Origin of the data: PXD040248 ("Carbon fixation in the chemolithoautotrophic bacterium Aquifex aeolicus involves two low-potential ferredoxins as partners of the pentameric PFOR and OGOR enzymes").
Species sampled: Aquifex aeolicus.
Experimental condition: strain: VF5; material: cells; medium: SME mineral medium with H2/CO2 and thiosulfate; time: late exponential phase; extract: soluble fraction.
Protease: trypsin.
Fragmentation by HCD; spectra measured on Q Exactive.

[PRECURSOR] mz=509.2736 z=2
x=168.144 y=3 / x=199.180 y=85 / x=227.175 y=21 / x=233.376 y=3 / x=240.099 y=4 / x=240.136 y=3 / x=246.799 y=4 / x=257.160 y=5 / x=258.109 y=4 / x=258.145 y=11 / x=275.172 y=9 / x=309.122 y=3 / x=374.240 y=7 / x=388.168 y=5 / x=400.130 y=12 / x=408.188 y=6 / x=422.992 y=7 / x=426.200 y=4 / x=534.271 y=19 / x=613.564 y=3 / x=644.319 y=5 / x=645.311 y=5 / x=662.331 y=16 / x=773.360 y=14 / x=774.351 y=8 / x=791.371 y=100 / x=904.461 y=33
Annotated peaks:
| m/z | ion |
|---|---|
| 791.371 | y6 |
| 199.180 | a2 |
| 904.461 | y7 |
| 227.175 | b2 |
| 534.271 | y4 |
| 662.331 | y5 |
| 773.360 | y6-H2O |
| 258.145 | y2-NH3 |
| 275.172 | y2 |
| 774.351 | y6-NH3 |
| 374.240 | y3 |
| 388.168 | int. QC(+57.02)V |
| 644.319 | b5 |
| 257.160 | y2-H2O |
| 645.311 | y5-NH3 |
| 258.109 | int. EQ |
| 240.099 | int. EQ-H2O |
ID: IIEQC(+57.02)VQK - almost certain
Modifications: carbamidomethylation on C5
Calculated monoisotopic mass: 1016.5325 Da
Matched intensity: 88%
Backbone bonds with an ion: 6 of 7
Species: Aquifex aeolicus
Neutral mass: 1016.533 Da